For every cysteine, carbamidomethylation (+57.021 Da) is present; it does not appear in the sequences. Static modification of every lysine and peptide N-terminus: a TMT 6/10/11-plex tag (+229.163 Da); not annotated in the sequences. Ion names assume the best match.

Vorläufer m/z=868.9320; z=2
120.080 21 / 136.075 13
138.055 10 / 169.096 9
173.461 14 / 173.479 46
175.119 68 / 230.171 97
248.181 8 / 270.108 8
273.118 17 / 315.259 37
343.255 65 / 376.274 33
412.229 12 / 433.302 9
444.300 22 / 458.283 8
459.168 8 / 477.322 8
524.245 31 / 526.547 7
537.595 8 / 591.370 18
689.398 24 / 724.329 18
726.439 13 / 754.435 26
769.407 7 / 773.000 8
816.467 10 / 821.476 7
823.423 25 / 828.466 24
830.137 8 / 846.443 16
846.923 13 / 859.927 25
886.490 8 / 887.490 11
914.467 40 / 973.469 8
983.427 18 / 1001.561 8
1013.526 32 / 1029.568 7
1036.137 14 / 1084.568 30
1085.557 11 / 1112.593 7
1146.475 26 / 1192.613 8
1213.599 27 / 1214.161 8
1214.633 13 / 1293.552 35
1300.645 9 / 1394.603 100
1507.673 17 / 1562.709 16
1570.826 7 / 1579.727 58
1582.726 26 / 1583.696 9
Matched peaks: y11 at 1394.60 | tag ion at 230.17 | y1 at 175.12 | b1 at 343.26 | b5 at 914.47 | a1 at 315.26 | y10 at 1293.55 | b6 at 1013.53 | y4 at 524.25 | b7 at 1084.57 | b8 at 1213.60 | b4 at 754.44 | y9 at 1146.48 | p-H2O^2+ at 859.93 | b2 at 444.30 | F immonium at 120.08 | y8 at 983.43 | b3 at 591.37 | y6 at 724.33 | y2-NH3 at 273.12 | b11 at 1562.71 | a4 at 726.44 | Y immonium at 136.08 | b9 at 1300.65
Best hit: ITFYCVAESFDR (0.99)
Formula: C76[13C]4H118N17[15N]O23S
Theoretical neutral mass: 1735.8442 Da
Bond coverage: 10 of 11
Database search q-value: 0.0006
Measured neutral mass: 1735.849 Da
Stretches of unproven order: F10-D11

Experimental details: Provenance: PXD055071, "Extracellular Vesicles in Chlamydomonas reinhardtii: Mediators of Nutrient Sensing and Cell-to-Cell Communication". The sample under study is from Chlamydomonas reinhardtii. Sample conditions: material: extracellular vesicles from culture medium. The protease used was trypsin. These are HCD spectra acquired on Orbitrap Fusion.